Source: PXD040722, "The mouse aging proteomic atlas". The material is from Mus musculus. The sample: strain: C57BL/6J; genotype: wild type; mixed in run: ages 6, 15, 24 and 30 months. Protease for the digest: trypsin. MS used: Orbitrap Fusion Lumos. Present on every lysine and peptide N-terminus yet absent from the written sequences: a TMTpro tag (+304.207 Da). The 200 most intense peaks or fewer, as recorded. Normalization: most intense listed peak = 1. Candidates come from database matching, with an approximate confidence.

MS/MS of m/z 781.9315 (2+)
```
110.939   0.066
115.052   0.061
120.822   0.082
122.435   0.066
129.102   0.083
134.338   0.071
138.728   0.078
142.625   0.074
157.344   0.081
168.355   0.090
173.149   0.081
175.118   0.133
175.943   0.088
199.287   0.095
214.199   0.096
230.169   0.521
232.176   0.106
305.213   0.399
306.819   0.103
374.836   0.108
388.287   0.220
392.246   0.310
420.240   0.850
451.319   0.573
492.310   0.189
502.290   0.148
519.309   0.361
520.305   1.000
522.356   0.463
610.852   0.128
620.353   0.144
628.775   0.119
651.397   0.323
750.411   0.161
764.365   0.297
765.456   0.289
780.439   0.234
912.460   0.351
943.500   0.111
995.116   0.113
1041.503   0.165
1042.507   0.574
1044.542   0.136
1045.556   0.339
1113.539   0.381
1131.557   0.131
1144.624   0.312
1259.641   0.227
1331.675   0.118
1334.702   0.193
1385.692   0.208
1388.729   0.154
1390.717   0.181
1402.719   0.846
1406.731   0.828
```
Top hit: DVTYEEAK
Confidence: 0.99
Calculated mass: 1561.8485 Da; Mass error: -0.0 ppm; Share of listed intensity explained: 31%; Source protein: Ras-related protein Rab-14 (Rab14, Q91V41); Protein positions: 133-140; Taxon: Mus musculus; Measured neutral mass: 1561.848 Da; Order taken from the database: Y4-E5
Peak annotations: 420.240 (b1), 451.319 (y1), 522.356 (y2), 305.213 (intact tag), 519.309 (b2), 912.460 (b5), 651.397 (y3), 392.246 (a1), 1041.503 (b6), 620.353 (b3), 1044.542 (y6), 943.500 (y5)